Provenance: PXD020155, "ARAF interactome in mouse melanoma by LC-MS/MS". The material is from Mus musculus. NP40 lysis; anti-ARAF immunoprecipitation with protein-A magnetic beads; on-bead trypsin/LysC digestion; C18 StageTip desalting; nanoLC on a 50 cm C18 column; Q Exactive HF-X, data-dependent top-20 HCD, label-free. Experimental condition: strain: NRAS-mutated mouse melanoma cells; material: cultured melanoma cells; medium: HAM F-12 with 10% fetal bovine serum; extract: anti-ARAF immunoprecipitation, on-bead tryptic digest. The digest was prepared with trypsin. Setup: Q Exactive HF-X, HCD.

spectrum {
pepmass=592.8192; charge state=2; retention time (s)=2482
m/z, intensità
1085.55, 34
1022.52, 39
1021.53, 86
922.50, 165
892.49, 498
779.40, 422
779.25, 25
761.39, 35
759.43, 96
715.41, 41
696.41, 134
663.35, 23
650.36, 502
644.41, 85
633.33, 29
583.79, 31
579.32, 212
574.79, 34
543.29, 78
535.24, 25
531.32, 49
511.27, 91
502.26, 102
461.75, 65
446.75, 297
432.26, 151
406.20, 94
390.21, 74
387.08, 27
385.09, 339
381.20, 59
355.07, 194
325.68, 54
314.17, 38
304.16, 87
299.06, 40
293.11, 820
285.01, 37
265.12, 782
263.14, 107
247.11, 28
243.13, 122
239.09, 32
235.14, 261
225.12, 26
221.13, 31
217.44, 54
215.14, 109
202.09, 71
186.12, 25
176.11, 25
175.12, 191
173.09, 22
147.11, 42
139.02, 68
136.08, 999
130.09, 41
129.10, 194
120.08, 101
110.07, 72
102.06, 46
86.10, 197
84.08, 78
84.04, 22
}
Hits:
1. VYYDLVKER, probability 99%
Modifications: none; Monoisotopic mass: 1183.6237 Da; Precursor mass error: +0.1 ppm; Intensity explained: 29%; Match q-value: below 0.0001; From protein: 2-oxoglutarate dehydrogenase-like, mitochondrial (Ogdhl, E9Q7L0); Protein positions: 913-921; Taxon: Mus musculus; Neutral mass: 1183.624 Da
Assignments: imm E-H2O = 84.04; imm K-NH3 = 84.08; imm L/I = 86.10; imm E = 102.06; imm Y = 136.08; y1 = 175.12; a2 = 235.14; b2 = 263.14; y2 = 304.16; y3 = 432.26; y7++ = 461.75; y8++ = 543.29; y5 = 644.41; y6 = 759.43; y7 = 922.50
Likely also present: YELEAFKER, charge 2, m/z 592.80; its peaks: b2 = 293.11; b3 = 406.20; b4 = 535.24; y4 = 579.32; y5 = 650.36; y6 = 779.40; y7 = 892.49; y8 = 1021.53